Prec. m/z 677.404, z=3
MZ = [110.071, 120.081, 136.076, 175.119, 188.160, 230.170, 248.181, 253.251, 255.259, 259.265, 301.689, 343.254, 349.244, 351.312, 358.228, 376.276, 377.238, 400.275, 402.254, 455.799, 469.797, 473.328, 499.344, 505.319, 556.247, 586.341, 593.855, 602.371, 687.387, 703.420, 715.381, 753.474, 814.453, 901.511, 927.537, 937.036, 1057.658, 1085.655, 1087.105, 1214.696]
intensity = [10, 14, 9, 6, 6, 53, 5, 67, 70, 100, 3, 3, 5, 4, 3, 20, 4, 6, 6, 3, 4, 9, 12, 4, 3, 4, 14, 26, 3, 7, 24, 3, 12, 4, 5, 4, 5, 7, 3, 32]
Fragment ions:
m/z 120.081: Imm-F
m/z 230.170: cleaved tag
m/z 301.689: y3++
m/z 349.244: a1
m/z 376.276: y1
m/z 377.238: b1
m/z 469.797: b4++
m/z 505.319: y2
m/z 602.371: y3
m/z 703.420: y4
m/z 927.537: y6-H2O
m/z 1057.658: a5
m/z 1085.655: b5
m/z 1214.696: b6
Call: [TMT6plex]-FGK[TMT6plex]FFEITPEK[TMT6plex] 99%
Mods: a TMT 6/10/11-plex tag on the N-terminus, a TMT 6/10/11-plex tag on K3 and a TMT 6/10/11-plex tag on K11
Molecular formula: C90[13C]12H155N16[15N]3O23
Observed mass: 2029.190 Da
Residues the ladder does not order: G2-F4

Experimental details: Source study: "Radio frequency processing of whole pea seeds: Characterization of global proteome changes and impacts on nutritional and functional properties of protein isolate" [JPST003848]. This sample is of Lathyrus oleraceus subsp. oleraceus origin. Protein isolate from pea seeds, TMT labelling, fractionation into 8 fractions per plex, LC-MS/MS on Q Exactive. Sample conditions: material: seed protein isolate. Proteins were cut into peptides with trypsin. Analysis was carried out on Q Exactive.